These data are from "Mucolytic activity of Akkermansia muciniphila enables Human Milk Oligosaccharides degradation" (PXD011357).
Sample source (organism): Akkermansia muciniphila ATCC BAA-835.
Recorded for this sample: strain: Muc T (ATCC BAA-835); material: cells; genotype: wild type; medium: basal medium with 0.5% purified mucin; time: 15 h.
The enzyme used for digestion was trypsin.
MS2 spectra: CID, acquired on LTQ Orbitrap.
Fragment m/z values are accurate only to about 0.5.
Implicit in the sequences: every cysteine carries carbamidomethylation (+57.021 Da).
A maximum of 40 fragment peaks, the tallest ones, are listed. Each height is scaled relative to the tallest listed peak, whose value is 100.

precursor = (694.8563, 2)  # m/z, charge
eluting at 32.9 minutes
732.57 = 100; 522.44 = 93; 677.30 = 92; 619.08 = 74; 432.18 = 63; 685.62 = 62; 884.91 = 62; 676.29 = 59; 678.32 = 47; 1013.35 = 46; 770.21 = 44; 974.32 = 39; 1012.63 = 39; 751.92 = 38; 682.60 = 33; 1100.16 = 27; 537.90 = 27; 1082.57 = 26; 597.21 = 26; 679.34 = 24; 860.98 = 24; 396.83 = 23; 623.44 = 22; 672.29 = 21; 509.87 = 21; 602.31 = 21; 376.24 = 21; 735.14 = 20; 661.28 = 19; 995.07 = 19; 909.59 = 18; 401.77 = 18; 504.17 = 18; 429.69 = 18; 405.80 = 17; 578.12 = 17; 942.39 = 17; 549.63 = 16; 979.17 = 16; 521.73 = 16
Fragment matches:
| m/z | ion |
|---|---|
| 504.17 | y5 |
| 619.08 | y6 |
| 685.62 | precursor-H2O++ |
| 770.21 | b7 |
| 942.39 | b9 |
| 974.32 | y9 |
| 1013.35 | b10 |
Proposed peptides:
- SLDVLEIDGASNR	99%
Mods: none; Molecular formula: C57H97N17O23; Monoisotopic mass: 1387.6943 Da; Mass error: +2.7 ppm; Neutral mass: 1387.698 Da